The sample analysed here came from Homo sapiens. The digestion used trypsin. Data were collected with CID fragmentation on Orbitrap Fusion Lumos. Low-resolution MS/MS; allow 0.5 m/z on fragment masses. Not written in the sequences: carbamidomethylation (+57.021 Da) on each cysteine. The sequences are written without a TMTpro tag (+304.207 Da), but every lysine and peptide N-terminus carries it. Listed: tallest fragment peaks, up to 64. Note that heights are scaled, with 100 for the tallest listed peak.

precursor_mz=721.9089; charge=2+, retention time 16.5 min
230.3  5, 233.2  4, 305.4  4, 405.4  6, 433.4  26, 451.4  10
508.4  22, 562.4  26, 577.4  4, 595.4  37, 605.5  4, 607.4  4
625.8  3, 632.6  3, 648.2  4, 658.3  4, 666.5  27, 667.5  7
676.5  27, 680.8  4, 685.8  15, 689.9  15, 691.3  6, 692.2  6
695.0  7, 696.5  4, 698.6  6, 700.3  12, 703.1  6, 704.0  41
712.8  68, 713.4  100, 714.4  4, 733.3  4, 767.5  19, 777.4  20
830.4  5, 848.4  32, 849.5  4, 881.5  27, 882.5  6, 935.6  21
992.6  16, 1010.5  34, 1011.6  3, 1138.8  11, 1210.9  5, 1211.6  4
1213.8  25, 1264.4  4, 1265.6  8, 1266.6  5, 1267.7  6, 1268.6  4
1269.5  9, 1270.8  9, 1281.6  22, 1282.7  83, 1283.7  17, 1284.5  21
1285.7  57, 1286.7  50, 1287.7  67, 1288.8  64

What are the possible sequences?
QENTASGK - 0.99

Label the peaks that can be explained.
{"405.4": "a1+", "433.4": "b1+", "451.4": "y1+", "508.4": "y2+", "562.4": "b2+", "577.4": "y3-H2O+", "595.4": "y3+", "658.3": "b3-H2O+", "666.5": "y4+", "667.5": "y4+ 13C", "676.5": "b3+", "712.8": "p-H2O++", "767.5": "y5+", "777.4": "b4+", "830.4": "b5-H2O+", "848.4": "b5+", "849.5": "b5+ 13C", "881.5": "y6+", "882.5": "y6+ 13C", "935.6": "b6+", "992.6": "b7+", "1010.5": "y7+", "1011.6": "y7+ 13C"}

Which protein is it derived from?
Myb-related protein A (MYBL1, P10243), residues 614 to 621.

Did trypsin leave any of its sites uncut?
Zero.

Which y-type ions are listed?
y1, y2, y3, y4, y5, y6 and y7.